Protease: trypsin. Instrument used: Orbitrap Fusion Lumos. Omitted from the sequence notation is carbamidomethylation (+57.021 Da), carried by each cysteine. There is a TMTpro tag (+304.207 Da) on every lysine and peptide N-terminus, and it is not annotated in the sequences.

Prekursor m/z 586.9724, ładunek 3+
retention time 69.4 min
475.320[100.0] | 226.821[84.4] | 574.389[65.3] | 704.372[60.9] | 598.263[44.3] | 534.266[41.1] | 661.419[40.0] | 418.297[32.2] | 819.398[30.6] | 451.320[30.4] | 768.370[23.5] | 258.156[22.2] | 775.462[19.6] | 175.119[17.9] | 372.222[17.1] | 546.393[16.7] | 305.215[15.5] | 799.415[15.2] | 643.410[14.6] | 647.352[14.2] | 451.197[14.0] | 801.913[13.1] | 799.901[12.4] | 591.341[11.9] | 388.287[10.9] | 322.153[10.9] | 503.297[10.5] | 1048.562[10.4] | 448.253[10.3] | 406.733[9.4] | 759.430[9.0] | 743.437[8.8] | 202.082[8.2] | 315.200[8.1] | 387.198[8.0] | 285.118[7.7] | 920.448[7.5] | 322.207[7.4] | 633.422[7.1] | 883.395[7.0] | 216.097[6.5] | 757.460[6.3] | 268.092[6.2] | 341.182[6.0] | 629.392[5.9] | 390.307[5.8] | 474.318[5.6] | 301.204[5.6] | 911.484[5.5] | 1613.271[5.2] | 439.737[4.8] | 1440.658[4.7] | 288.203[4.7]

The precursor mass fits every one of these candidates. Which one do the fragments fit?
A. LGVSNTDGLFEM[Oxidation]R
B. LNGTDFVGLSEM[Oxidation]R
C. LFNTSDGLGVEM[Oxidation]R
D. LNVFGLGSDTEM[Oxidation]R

A, sequence LGVSNTDGLFEM[Oxidation]R.

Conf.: 0.99
Matched peaks: y1 +R (175.119) | y2 +M[Oxidation] (322.153) | y3 +E (451.197) | y4 +F (598.263) | y6 +GL (768.370) | y7 +D (883.395) | b1 +L (418.297) | b2 +G (475.320) | b3 +V (574.389) | b4 +S (661.419) | b5 +N (775.462) | b8 +TDG (1048.562) | y2-64 (258.156) | y3-64 (387.198) | y4-64 (534.266) | y5-64 (647.352) | y6-64 (704.372) | y7-64 (819.398) | y8-64 (920.448) | b4-18 (643.410) | b5-18 (757.460) | a1 (390.307) | a3 (546.393) | a4 (633.422) | int SN (202.082) | int NT (216.097) | intact tag (305.215)